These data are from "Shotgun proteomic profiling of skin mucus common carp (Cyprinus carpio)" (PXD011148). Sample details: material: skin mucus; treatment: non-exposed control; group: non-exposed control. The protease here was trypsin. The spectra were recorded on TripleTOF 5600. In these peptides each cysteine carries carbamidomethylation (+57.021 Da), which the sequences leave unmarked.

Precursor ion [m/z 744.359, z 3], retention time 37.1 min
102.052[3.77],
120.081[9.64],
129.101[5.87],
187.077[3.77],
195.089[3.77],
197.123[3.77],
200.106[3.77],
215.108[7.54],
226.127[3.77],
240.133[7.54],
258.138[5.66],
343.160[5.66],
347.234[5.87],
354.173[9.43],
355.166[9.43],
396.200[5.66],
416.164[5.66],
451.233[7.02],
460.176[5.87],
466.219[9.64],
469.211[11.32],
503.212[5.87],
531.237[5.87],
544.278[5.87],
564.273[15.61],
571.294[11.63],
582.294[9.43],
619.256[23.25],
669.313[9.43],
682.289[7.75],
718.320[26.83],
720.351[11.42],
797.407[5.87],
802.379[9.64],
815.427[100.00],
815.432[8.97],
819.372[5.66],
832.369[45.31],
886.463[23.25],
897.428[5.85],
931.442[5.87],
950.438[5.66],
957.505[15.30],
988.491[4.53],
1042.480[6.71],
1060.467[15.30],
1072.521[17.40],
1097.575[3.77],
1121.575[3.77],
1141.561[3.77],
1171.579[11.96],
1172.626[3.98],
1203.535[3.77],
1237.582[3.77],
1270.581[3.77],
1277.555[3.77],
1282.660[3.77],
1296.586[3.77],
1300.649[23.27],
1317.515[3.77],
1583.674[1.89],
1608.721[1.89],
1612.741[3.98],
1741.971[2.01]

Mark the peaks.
[(347.234, "y3"), (815.427, "y7"), (886.463, "y8"), (957.505, "y9"), (1072.521, "y10"), (1171.579, "y11"), (1300.649, "y12"), (200.106, "b2"), (619.256, "b6"), (718.320, "b7"), (832.369, "b8"), (931.442, "b9"), (1060.467, "b10"), (129.101, "y1-H2O"), (797.407, "y7-H2O"), (416.164, "b4-H2O"), (1042.480, "b10-H2O"), (343.160, "internal-NVE"), (355.166, "internal-DAAP"), (582.294, "internal-PQQDL")]

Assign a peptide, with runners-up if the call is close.
AQM(ox)SGQVNVEVDAAPQQDLSK (prob. 99%)

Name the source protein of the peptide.
Keratin 91 (LOC109112079, A0A8C1M4Z8), residues 255 to 275; number of other genes with the same peptide: 2.